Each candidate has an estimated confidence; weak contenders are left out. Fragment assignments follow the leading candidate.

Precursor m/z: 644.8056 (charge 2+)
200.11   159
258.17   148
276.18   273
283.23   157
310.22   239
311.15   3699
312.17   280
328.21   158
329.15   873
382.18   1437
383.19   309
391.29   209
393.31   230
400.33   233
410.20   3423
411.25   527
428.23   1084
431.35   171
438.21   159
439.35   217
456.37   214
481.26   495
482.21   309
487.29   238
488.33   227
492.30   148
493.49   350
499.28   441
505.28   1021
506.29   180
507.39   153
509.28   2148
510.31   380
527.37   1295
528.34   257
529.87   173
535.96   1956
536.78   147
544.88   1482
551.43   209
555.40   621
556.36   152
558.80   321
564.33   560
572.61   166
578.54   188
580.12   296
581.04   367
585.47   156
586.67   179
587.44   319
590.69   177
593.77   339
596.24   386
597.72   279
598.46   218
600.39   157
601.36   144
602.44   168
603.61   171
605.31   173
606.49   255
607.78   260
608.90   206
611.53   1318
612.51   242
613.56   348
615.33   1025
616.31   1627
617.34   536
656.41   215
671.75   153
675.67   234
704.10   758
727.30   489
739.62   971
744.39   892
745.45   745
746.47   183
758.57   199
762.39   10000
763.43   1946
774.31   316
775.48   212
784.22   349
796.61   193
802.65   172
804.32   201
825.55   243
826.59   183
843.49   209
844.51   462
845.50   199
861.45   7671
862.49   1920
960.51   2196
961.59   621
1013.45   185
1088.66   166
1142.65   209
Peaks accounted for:
m/z 276.18: y2
m/z 311.15: b3-H2O
m/z 329.15: b3
m/z 391.29: y3
m/z 400.33: a4
m/z 410.20: b4-H2O
m/z 428.23: b4
m/z 487.29: y4-H2O
m/z 505.28: y4
m/z 506.29: y4 isotope
m/z 509.28: b5-H2O
m/z 527.37: b5
m/z 528.34: b5 isotope
m/z 535.96: y9-H2O++
m/z 544.88: y9++
m/z 615.33: y5-H2O
m/z 616.31: y5-NH3
m/z 617.34: y5-NH3 isotope
m/z 656.41: b6
m/z 744.39: y6-H2O
m/z 762.39: y6
m/z 763.43: y6 isotope
m/z 843.49: y7-H2O
m/z 844.51: y7-NH3
m/z 845.50: y7-NH3 isotope
m/z 861.45: y7
m/z 862.49: y7 isotope
m/z 960.51: y8
m/z 961.59: y8 isotope
Top hit: EAQVVEQNDEK [firm, 99%]
Modifications: none; Formula: C52H85N15O23; Monoisotopic mass: 1287.5943 Da; Precursor error: +1.8 ppm; Explained intensity: 69%; Bonds covered: 8 of 10; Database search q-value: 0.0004; Species: Mesomycoplasma hyopneumoniae; Order not fixed by the main ion series: E1-A2, E10-K11

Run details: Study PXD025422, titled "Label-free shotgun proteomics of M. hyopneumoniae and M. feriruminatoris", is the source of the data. Species in the dataset: Mesomycoplasma hyopneumoniae 232 and Mycoplasma feriruminatoris. Whole-proteome label-free shotgun comparison of a slow-growing mycoplasma (M. hyopneumoniae) and a fast-growing one (M. feriruminatoris) to study proteome features linked to growth rate. Cells of each species were grown in their own medium, lysed with urea or SDS buffer, with two biological replicates per condition and species. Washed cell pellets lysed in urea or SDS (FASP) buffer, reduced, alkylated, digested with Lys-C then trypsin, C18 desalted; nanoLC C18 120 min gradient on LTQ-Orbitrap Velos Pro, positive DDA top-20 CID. Sample conditions: strain: 232; material: cells; medium: Hayflick medium without glucose with 0.5% sodium pyruvate; time: 48 h growth. Enzyme used for proteolysis: trypsin. The instrument was LTQ Orbitrap Velos, and the fragmentation method was CID. Fragment masses are of low resolution, good to about 0.5 m/z.